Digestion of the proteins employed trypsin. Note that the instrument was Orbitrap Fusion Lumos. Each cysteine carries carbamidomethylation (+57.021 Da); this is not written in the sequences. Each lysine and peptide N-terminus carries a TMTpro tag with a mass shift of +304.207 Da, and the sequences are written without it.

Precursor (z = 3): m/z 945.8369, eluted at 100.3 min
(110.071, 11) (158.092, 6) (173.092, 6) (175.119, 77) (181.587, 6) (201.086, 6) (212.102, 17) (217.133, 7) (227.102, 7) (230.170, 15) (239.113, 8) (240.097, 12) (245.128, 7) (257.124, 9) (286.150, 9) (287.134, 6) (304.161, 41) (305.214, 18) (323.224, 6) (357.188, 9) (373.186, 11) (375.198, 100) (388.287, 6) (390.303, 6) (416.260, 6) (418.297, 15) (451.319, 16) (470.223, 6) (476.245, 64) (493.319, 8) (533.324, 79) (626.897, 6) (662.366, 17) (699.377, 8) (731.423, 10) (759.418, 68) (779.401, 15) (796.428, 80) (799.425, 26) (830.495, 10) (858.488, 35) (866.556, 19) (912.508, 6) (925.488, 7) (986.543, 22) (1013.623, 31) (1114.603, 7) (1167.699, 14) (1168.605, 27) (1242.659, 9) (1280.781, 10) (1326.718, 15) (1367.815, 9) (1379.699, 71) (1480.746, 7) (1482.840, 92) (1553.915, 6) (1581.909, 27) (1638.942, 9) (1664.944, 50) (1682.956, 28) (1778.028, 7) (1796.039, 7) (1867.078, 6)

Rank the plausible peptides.
LDPEVQQQLTPNPFQPGPEQLR
Estimated probability: 99%
Other contenders: -

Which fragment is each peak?
158.092 is y1-NH3; 175.119 is y1; 212.102 is int(PN); 217.133 is int(PF-CO); 227.102 is int(PE); 245.128 is int(PF); 257.124 is int(QQ); 305.214 is intact tag; 373.186 is int(PFQ); 390.303 is a1; 416.260 is y3; 418.297 is b1; 533.324 is b2; 699.377 is y6; 731.423 is a4; 759.418 is b4; 779.401 is y7-NH3; 796.428 is y7; 830.495 is a5; 858.488 is b5; 986.543 is b6; 1114.603 is b7; 1168.605 is y10; 1242.659 is b8; 1379.699 is y12; 1480.746 is y13

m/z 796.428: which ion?
That's y7 at m/z 796.428, in other words the last 7 residues (PGPEQLR), charge 1+.

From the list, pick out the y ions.
y1, y3, y6, y7, y10, y12 and y13.

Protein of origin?
Cell growth regulator with EF hand domain protein 1 (Cgref1, Q8R1U2), residues 30 to 51.